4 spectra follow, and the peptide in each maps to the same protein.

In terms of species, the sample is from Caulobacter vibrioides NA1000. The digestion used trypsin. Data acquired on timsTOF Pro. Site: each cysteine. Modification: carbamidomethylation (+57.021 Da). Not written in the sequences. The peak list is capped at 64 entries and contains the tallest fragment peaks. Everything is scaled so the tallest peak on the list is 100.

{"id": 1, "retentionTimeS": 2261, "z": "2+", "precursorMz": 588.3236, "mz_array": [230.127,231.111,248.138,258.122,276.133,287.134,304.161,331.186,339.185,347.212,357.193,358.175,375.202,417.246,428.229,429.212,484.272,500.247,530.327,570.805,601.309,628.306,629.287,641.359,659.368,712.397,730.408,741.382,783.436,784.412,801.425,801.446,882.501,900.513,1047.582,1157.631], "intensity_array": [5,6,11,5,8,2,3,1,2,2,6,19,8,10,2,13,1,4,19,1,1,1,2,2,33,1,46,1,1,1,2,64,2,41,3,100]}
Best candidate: QFVAAELIER
Probability: 99%
Competing matches: n/a
Annotation:
248.138,a2
258.122,b2-18
276.133,b2
287.134,y2-17
304.161,y2
357.193,b3-18
358.175,b3-17
375.202,b3
417.246,y3
428.229,b4-18
429.212,b4-17
500.247,b5-17
530.327,y4
628.306,b6-18
629.287,b6-17
641.359,y5-18
659.368,y5
712.397,y6-18
730.408,y6
783.436,y7-18
784.412,y7-17
801.446,y7
882.501,y8-18
900.513,y8
1047.582,y9

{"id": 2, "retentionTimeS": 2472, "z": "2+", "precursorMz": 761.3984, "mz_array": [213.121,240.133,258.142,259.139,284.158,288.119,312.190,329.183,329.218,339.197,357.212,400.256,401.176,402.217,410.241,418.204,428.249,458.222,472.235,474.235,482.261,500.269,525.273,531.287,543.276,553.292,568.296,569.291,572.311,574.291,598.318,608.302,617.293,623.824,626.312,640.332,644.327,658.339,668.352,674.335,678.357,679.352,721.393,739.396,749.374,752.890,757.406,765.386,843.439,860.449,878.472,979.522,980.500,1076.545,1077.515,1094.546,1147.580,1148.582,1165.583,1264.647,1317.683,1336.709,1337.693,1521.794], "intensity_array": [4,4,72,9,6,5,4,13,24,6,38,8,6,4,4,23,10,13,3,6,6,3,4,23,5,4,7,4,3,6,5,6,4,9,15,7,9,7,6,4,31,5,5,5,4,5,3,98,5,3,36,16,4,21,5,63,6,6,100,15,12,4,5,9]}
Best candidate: SVAVADTLSFLNER
Probability: 99%
Competing matches: n/a
Annotation:
240.133,b3-18
258.142,b3
288.119,internal ADT
329.218,a4
339.197,b4-18
357.212,b4
400.256,a5
401.176,y3-17
410.241,b5-18
418.204,y3
428.249,b5
531.287,y4
543.276,b6
574.291,y10-18^2
623.824,y11-18^2
626.312,b7-18
644.327,b7
668.352,y12^2
678.357,y5
739.396,b8-18
752.890,precursor-17^2
757.406,b8
765.386,y6
878.472,y7
979.522,y8
1076.545,y9-18
1077.515,y9-17
1094.546,y9
1147.580,y10-18
1148.582,y10-18 13C
1165.583,y10
1264.647,y11
1317.683,y12-18
1521.794,precursor

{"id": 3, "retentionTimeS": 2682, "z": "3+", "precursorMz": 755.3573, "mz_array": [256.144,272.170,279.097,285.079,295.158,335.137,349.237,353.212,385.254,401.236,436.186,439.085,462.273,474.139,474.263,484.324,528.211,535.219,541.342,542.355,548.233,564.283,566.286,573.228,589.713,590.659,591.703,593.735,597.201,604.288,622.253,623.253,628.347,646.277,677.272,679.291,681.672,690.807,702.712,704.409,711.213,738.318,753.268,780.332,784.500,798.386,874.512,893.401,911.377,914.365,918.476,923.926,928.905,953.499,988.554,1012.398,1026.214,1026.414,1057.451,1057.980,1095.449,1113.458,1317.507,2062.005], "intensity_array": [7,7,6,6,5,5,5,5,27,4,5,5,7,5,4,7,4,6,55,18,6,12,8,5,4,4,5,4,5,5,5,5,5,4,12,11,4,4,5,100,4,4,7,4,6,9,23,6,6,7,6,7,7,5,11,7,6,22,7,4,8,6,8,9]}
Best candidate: GFPVYSDDMTYNGLYGVLPR
Probability: 99%
Competing matches: n/a
Annotation:
272.170,y2
335.137,internal YNG
385.254,y3
484.324,y4
541.342,y5
564.283,b5
677.272,internal PVYSDD
704.409,y6
798.386,y14-18^2
874.512,y8
923.926,y16-17^2
988.554,y9
1012.398,b9
1095.449,b10-18
1113.458,b10

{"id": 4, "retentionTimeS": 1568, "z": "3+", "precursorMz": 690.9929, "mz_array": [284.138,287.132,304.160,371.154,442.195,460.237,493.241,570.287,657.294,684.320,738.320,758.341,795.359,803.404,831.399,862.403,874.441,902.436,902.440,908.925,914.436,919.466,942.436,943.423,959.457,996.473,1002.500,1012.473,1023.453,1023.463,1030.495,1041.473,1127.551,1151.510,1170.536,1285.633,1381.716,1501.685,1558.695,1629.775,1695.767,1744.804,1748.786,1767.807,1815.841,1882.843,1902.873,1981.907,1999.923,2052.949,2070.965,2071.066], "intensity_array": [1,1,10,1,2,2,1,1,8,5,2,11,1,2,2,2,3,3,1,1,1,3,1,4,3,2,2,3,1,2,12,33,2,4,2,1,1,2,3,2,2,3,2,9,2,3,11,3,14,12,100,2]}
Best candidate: APSADKNFAQPWTHTDER
Probability: 99%
Competing matches: n/a
Annotation:
284.138,internal PW
287.132,y2-17
304.160,y2
371.154,internal PSAD
442.195,b5
570.287,b6
657.294,y5
738.320,internal PWTHTD
758.341,y6
803.404,a8
831.399,b8
874.441,a9
902.436,b9
943.423,y16-17^2
1002.500,a10
1023.463,y8-18
1030.495,b10
1041.473,y8
1127.551,b11
1501.685,y12
1629.775,y13
1744.804,y14
1767.807,b16
1815.841,y15
1902.873,y16
1981.907,y17-18
1999.923,y17
2070.965,precursor

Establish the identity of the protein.
TonB-dependent receptor (CCNA_03023, A0A0H3CAJ6).

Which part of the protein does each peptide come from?
GFPVYSDDMTYNGLYGVLPR (117-136), QFVAAELIER (137-146), APSADKNFAQPWTHTDER (277-294), SVAVADTLSFLNER (430-443).

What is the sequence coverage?
Coverage 9% (62/721 residues).